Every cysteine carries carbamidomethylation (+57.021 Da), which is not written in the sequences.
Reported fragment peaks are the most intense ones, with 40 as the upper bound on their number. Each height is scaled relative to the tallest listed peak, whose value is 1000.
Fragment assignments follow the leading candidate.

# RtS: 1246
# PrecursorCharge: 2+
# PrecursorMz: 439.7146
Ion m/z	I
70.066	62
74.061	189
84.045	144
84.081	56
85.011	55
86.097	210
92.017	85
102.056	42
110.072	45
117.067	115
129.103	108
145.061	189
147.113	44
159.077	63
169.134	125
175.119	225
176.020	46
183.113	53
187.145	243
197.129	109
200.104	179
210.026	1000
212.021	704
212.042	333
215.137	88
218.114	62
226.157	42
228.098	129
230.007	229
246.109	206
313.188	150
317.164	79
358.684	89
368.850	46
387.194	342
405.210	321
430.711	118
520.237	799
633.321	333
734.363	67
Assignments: 175.119 -> y1 +R; 405.210 -> y3 +TE; 520.237 -> y4 +D; 633.321 -> y5 +L; 317.164 -> y5 2+; 734.363 -> y6 +T; 145.061 -> b2 +SG; 246.109 -> b3 +T; 358.684 -> y6-H2O 2+; 228.098 -> b3-H2O; 117.067 -> a2; 218.114 -> a3; 430.711 -> parent-H2O 2+; 159.077 -> int(GT); 74.061 -> Imm-T; 84.045 -> Imm-E-H2O; 86.097 -> Imm-L/I; 102.056 -> Imm-E
Putative IDs:
* SGTLDTER	near certain, 99%
Mods: none
Molecular formula: C34H59N11O16
Monoisotopic mass: 877.4141 Da
Bonds covered: 5 of 7
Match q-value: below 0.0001
From protein: Flagellar associated protein, transcriptional coactivator-like protein (Esi_0061_0121, D8LR14)
Organism: Ectocarpus siliculosus

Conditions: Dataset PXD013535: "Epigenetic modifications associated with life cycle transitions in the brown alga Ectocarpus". Organism of origin: Ectocarpus siliculosus. The sample: strain: Ec32; material: histones from isolated nuclei; extract: acid-extracted histones, SDS-PAGE gel band, protease digest. Digestion protease: trypsin. Spectra from Q Exactive HF-X, fragmentation method HCD.